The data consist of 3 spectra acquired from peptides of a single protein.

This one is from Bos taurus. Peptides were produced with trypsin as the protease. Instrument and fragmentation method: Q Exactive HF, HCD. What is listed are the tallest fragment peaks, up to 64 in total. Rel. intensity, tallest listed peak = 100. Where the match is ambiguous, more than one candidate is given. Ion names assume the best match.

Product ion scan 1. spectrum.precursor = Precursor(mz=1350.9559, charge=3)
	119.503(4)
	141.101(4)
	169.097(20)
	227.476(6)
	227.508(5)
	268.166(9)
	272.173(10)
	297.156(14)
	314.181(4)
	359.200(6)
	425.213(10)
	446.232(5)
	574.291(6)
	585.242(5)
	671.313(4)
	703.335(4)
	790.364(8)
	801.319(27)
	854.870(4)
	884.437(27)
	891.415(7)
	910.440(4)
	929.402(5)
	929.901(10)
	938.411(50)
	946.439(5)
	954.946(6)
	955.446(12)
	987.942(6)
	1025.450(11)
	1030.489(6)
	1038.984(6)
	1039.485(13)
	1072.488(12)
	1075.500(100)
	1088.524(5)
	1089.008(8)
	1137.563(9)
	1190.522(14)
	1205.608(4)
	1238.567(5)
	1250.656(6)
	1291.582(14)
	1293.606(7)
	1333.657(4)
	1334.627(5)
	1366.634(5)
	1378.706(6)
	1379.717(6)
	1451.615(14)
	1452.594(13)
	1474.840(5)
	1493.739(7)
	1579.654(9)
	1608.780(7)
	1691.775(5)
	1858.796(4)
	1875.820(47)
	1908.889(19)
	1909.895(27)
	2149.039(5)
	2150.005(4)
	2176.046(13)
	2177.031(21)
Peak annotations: 272.173 [y2 +PR], 359.200 [y3 +S], 446.232 [y4 +S], 574.291 [y5 +Q], 703.335 [y6 +E], 790.364 [y7 +S], 891.415 [y8 +T], 1075.500 [y10 +PS], 1190.522 [y11 +D], 1291.582 [y12 +T], 1451.615 [y13 +C(cam)], 1579.654 [y14 +Q], 1875.820 [y17 +PAQ], 938.411 [y17++], 987.942 [y18++ +V], 671.313 [b6], 884.437 [b8 +GR], 1137.563 [b11 +PGV], 1250.656 [b12 +L], 1378.706 [b13 +Q], 1493.739 [b14 +D], 1608.780 [b15 +D], 1908.889 [b18 +QGD], 954.946 [b18++], 1038.984 [b20++ +PA], 2176.046 [b21 +V], 1088.524 [b21++], 1858.796 [y17-NH3], 929.402 [y17-H2O++], 929.901 [y17-NH3++], 946.439 [b18-NH3++], 1030.489 [b20-NH3++], 141.101 [int PA-CO], 169.097 [int PA], 268.166 [int PAV], 297.156 [int PAQ], 425.213 [int PAQQ], 585.242 [int PAQQC(cam)], 955.446 [b18++ iso1], 1039.485 [b20++ iso1], 1379.717 [b13 iso1], 1909.895 [b18 iso1]
Plausible peptides:
1. VGEAWQGRPGVLQDDQGDPAVPAQQC(cam)TDPSTSEQSSPR (near certain)

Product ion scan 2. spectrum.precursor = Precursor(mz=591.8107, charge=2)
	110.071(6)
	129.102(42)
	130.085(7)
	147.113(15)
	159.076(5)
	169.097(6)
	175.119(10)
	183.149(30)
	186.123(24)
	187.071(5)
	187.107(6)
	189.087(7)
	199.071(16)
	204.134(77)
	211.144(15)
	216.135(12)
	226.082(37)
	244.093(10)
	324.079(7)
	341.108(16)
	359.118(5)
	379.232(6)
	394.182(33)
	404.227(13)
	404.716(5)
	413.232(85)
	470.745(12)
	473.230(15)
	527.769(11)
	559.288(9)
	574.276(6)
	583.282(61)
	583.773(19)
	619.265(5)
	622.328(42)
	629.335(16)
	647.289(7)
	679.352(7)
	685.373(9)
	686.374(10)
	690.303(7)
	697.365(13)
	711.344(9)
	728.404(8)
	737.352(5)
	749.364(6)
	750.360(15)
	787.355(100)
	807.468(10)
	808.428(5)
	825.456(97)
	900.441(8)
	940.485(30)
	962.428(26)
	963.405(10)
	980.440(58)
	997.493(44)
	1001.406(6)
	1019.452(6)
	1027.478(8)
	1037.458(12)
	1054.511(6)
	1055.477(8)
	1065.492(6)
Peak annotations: 175.119 [y1 +R], 619.265 [y5], 690.303 [y6 +A], 787.355 [y7 +P], 394.182 [y7++], 900.441 [y8 +L], 997.493 [y9 +P], 186.123 [b2 +GK], 169.097 [b2-NH3], 379.232 [b4-NH3]
Plausible peptides:
1. GKPLPAGEEER (very likely)

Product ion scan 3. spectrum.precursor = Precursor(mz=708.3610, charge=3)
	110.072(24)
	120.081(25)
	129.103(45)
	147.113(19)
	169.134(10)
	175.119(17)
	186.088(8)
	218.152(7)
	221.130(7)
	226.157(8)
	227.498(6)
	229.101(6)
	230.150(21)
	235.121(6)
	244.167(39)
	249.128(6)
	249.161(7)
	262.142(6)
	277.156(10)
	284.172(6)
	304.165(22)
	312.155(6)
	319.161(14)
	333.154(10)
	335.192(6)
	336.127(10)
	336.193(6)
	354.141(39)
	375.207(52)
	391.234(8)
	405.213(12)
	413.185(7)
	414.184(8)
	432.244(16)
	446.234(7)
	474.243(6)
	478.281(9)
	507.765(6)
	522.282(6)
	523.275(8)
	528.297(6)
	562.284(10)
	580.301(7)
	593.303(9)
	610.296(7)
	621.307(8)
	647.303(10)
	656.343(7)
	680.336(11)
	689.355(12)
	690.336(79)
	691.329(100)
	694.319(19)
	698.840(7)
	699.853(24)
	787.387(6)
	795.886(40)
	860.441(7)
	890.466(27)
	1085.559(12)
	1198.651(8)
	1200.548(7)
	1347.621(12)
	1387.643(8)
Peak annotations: 147.113 [y1 +K], 244.167 [y2 +P], 391.234 [y3 +F], 528.297 [y4 +H], 656.343 [y5 +Q], 890.466 [y7 +PH], 795.886 [y14++], 689.355 [y18+++], 304.165 [b3 +GVF], 405.213 [b4 +T], 226.157 [y2-H2O], 129.103 [a2], 312.155 [int PVD], 647.303 [int PHQHF], 110.072 [imm. H], 120.081 [imm. F]
Plausible peptides:
1. GVFTKPVDSSSQPHQHFPK (near certain)

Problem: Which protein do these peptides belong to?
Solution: Zinc finger protein 185 with LIM domain (ZNF185, A0A3Q1MPD6).

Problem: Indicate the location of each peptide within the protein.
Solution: GKPLPAGEEER (15-25), GVFTKPVDSSSQPHQHFPK (93-111), VGEAWQGRPGVLQDDQGDPAVPAQQCTDPSTSEQSSPR (482-519).

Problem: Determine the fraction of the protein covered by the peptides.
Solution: In residues: 68 of 687, or 10%.